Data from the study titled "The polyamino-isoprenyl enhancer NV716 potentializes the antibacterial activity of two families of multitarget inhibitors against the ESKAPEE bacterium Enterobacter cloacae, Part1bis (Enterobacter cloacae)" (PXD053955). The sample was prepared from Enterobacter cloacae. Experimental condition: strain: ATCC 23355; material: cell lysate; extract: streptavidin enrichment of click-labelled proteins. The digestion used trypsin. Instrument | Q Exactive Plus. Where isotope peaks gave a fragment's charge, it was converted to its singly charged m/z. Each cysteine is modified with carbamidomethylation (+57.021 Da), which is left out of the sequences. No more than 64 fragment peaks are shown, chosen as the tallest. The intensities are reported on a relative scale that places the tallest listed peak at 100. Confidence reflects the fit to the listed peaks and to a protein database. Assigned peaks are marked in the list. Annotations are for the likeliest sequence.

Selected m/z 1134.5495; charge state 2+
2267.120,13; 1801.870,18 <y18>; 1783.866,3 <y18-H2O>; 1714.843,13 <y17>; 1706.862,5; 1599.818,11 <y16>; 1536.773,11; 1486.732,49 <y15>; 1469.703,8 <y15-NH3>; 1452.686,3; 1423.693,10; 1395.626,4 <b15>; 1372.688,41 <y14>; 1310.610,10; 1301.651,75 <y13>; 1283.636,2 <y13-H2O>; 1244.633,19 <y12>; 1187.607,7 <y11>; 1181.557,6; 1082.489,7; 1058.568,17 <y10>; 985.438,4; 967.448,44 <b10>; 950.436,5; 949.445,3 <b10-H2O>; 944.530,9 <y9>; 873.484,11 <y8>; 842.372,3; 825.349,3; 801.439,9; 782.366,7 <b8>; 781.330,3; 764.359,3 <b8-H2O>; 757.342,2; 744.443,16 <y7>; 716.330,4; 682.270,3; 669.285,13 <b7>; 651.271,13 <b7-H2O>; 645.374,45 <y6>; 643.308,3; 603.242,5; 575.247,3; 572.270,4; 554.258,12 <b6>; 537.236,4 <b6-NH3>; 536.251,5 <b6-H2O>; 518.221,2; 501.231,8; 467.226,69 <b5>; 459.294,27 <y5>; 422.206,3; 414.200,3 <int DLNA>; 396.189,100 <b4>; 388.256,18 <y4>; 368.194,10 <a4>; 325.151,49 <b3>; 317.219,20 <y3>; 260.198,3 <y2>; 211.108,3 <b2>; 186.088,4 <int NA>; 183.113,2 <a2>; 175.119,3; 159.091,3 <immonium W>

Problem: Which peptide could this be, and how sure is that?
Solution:
1) [-17.0265]-QVNAASDLNAGGENAEVWAAGLK (99%)